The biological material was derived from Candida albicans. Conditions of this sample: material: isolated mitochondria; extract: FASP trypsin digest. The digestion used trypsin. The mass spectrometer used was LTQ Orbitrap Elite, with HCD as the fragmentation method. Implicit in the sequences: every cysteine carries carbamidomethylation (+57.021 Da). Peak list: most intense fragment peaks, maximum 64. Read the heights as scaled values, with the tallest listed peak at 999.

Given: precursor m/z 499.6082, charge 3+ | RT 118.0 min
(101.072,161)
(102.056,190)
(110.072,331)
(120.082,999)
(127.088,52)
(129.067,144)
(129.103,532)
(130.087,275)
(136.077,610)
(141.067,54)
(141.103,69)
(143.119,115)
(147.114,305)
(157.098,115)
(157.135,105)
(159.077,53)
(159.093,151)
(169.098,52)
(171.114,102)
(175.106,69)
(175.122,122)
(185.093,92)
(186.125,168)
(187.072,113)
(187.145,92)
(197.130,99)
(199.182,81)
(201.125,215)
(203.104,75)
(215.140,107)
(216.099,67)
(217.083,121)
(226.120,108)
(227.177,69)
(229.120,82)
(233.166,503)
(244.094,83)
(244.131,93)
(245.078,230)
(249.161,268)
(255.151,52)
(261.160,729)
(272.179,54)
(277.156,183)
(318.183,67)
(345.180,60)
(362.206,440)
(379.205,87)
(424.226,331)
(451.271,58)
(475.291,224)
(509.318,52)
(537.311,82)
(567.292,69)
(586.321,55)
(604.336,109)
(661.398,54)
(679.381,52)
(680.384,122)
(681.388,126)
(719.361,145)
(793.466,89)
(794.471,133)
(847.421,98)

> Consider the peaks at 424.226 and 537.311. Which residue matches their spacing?
The difference is 113.085, which corresponds to leucine or isoleucine (L/I), residue mass 113.084.

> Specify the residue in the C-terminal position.
Lysine (K)

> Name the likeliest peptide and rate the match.
FIYLLGADEITNK, confident

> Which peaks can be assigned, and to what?
101.072 → int(GA-28)
102.056 → immonium E
120.082 → immonium F
129.067 → int(GA)
129.103 → y1-18
130.087 → y1-17
136.077 → immonium Y
143.119 → int(LG-28)
147.114 → y1
159.077 → int(AD-28)
171.114 → int(LG)
187.072 → int(AD)
187.145 → int(IT-28)
197.130 → int(IT-18)
199.182 → int(LL-28)
215.140 → int(IT)
216.099 → int(TN)
217.083 → int(DE-28)
227.177 → int(LL)
233.166 → a2
244.094 → int(GAD)
244.131 → y2-17
245.078 → int(DE)
249.161 → int(IY-28)
261.160 → b2
277.156 → int(IY)
345.180 → y3-17
362.206 → y3
424.226 → b3
475.291 → y4
509.318 → a4
537.311 → b4
586.321 → y5-18
604.336 → y5
719.361 → y6
847.421 → y8

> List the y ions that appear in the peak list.
y1, y3, y4, y5, y6 and y8.

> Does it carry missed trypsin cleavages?
Missed cleavages: none.

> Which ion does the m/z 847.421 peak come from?
mz=847.421; ion=y8; description=the last 8 residues (GADEITNK), charge 1+